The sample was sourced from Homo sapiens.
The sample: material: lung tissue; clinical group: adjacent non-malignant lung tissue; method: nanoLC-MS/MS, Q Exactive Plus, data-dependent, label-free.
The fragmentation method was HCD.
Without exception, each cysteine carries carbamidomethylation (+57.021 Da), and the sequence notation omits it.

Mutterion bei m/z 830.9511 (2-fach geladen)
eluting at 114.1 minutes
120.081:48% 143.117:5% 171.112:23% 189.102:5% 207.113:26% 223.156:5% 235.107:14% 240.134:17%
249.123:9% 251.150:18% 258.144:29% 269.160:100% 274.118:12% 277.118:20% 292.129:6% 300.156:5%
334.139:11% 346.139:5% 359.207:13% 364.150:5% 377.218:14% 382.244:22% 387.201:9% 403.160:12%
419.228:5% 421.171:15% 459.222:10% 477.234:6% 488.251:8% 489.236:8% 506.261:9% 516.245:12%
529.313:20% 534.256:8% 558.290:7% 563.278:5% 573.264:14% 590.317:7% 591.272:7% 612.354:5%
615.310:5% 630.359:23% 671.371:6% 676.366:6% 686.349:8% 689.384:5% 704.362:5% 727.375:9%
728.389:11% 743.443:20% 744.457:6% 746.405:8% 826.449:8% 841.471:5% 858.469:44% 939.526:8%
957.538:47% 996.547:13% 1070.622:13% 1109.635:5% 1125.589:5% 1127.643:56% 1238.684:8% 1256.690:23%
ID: LGSFEGLVN(deam)LTFIHL (confidence 0.99)
Calculated mass: 1659.8872 Da
Error: +0.3 ppm
Share of listed intensity explained: 81%
Cleavages seen: 12 of 14
Protein match: Lumican (LUM, P51884)
Explained peaks:
  120.081 F immonium
  143.117 a2+
  171.112 b2+
  207.113 internal-SF-CO
  235.107 internal-SF
  240.134 b3-H2O+
  249.123 internal-TF
  251.150 y2-H2O+
  258.144 b3+
  269.160 y2+
  274.118 internal-GSF-H2O
  277.118 internal-FE
  292.129 internal-GSF
  300.156 internal-EGL
  334.139 internal-FEG
  346.139 internal-SFE-H2O
  364.150 internal-SFE
  382.244 y3+
  387.201 b4-H2O+
  421.171 internal-GSFE
  477.234 internal-N(deam)LTF
  506.261 a5+
  516.245 b5-H2O+
  529.313 y4+
  534.256 b5+
  563.278 a6+
  573.264 b6-H2O+
  591.272 b6+
  612.354 y5-H2O+
  630.359 y5+
  676.366 a7+
  686.349 b7-H2O+
  704.362 b7+
  743.443 y6+
  858.469 y7+
  939.526 y8-H2O+
  957.538 y8+
  1070.622 y9+
  1109.635 y10-H2O+
  1127.643 y10+
  1238.684 y11-H2O+
  1256.690 y11+